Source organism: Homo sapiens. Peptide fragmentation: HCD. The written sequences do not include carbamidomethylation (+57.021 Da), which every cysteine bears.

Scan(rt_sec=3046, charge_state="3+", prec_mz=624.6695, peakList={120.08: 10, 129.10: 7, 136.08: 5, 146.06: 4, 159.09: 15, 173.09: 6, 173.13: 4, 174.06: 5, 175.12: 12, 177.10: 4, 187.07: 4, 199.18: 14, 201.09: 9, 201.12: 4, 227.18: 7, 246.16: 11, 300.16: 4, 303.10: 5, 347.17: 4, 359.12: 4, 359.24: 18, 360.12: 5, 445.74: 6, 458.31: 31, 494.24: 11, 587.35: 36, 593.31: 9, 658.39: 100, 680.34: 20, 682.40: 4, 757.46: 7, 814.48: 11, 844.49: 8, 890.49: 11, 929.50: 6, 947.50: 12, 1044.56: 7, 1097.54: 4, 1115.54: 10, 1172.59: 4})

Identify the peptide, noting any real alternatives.
LLWSSLGADDGVAEVLAR
Estimated probability: 0.99

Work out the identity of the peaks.
imm(W) (159.09), AE-CO internal (173.09), SL-CO internal (173.13), y1 (175.12), AD internal (187.07), a2 (199.18), AE internal (201.09), SL internal (201.12), b2 (227.18), y2 (246.16), VAE internal (300.16), GADD internal (359.12), y3 (359.24), y4 (458.31), y5 (587.35), y6 (658.39), b6-H2O (682.40), y7 (757.46), y8 (814.48), y9 (929.50), b11-H2O (1097.54), b11 (1115.54), y12 (1172.59)

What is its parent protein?
2-oxoglutarate and iron-dependent oxygenase domain-containing protein 3 (OGFOD3, Q6PK18), residues 59 to 76.

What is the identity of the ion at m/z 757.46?
m/z 757.46: y7, the last 7 residues (VAEVLAR), charge 1+.

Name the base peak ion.
The ion y6 gives the peak at m/z 658.39; it corresponds to the last 6 residues (AEVLAR), charge 1+.

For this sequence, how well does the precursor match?
The expected m/z is 624.6669, making the error +4.2 ppm.